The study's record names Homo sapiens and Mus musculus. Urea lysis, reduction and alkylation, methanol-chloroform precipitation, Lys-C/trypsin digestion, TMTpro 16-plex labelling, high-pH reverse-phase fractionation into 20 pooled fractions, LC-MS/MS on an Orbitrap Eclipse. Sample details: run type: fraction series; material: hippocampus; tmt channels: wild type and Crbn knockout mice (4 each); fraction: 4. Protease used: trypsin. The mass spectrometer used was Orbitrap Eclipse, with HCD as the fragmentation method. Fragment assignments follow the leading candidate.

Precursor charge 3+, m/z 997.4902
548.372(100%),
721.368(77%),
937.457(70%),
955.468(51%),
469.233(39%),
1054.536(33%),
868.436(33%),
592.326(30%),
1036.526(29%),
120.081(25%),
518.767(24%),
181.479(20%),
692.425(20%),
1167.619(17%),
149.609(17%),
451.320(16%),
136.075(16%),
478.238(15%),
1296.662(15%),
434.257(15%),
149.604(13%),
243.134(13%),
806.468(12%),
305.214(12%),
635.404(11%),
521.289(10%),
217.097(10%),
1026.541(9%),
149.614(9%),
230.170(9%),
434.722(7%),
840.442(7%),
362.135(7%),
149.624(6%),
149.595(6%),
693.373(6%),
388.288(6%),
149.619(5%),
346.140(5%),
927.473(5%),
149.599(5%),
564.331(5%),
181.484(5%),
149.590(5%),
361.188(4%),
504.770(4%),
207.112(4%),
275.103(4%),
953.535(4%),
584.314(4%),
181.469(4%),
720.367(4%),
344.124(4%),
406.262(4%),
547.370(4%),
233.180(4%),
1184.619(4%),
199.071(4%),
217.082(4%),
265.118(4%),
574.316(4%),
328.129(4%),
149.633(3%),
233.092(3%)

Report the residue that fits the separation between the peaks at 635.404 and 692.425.
Spacing 57.021 -> glycine (G), residue mass 57.021.

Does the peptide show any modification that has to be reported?
Yes. Reportable: a TMTpro tag on the N-terminus and a TMTpro tag on K22.

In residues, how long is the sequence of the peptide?
22 residues long.

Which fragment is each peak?
ion	m/z
Imm-F	120.081
Imm-Y	136.075
int(SE-H2O)	199.071
int(SE)	217.082
int(LE)	243.134
whole tag	305.214
a1+	406.262
b1+	434.257
y1+	451.320
b2+	521.289
y2+	548.372
a3+	564.331
b3-H2O+	574.316
b3+	592.326
y3+	635.404
y4+	692.425
a4+	693.373
b4+	721.368
y5+	806.468
a5+	840.442
b5+	868.436
a6+	927.473
b6-H2O+	937.457
y6+	953.535
b6+	955.468
a7+	1026.541
b7-H2O+	1036.526
b7+	1054.536
b8+	1167.619
y9+	1184.619
b9+	1296.662

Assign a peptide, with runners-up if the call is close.
1. (tmtpro)-ESAEFSVLEYSEMGSSFNGSPK(tmtpro) - very strong

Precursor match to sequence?
The expected m/z is 997.4910, making the error -0.8 ppm.

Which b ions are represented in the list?
b1, b2, b3, b4, b5, b6, b7, b8 and b9.

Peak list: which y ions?
y1, y2, y3, y4, y5, y6 and y9.

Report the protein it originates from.
Reticulon-4 (Rtn4, Q99P72, Mus musculus), residues 272 to 293.